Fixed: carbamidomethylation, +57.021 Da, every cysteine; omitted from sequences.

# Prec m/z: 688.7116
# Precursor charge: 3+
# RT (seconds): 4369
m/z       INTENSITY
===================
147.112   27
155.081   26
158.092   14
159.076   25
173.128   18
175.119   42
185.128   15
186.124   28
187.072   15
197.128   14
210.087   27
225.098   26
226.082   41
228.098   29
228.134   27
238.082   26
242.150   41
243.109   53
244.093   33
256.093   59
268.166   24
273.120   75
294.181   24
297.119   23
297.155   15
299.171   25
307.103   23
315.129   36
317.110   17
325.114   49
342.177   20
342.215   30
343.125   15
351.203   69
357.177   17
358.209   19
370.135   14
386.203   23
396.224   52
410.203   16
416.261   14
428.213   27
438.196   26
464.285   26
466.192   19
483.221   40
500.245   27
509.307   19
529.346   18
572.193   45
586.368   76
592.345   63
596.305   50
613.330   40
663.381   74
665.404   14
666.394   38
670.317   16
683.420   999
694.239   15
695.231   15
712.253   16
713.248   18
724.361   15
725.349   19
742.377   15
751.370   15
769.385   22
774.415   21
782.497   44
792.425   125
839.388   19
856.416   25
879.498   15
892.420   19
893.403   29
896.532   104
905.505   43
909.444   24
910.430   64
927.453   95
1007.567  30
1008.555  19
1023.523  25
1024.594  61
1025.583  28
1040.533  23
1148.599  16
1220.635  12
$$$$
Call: TGNLNIENALQNVPGLQIR (0.60) or TGNLNIENALQNVPGIQIR (0.35)
Leucine and isoleucine cannot be told apart here.
Fragment annotation for the leading candidate: 683.42 [y6] | 896.53 [y8] | 927.45 [b9] | 586.37 [y5] | 273.12 [b3] | 910.43 [b9-17] | 1024.59 [y9] | 256.09 [b3-17] | 243.11 [int(QN)] | 396.22 [int(PGLQ)] | 596.31 [b6-17] | 175.12 [y1] | 242.15 [int(LQ)] | 226.08 [int(EN-18)] | 483.22 [b5-17] | 613.33 [b6] | 666.39 [y6-17] | 315.13 [int(ENA)] | 244.09 [int(EN)] | 1007.57 [y9-17] | 342.22 [y6^2] | 500.25 [b5] | 428.21 [int(IENA)] | 228.13 [int(NL)] | 155.08 [int(PG)] | 299.17 [int(NAL)] | 856.42 [b8] | 159.08 [b2] | 268.17 [int(PGL)] | 909.44 [b9-18] | 1040.53 [b10] | 386.20 [b4] | 297.12 [int(ENA-18)] | 342.18 [int(NLN)] | 358.21 [a4] | 839.39 [b8-17] | 509.31 [int(PGLQI)] | 725.35 [b7-17] | 529.35 [y4] | 357.18 [int(NIE)] | 185.13 [int(AL)] | 879.50 [y8-17] | 742.38 [b7] | 724.36 [b7-18] | 158.09 [y1-17] | 416.26 [y3] | 197.13 [int(VP)]

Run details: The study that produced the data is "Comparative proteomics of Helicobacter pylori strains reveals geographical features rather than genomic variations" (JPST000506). Sample conditions: organism: Helicobacter pylori. enzyme=trypsin.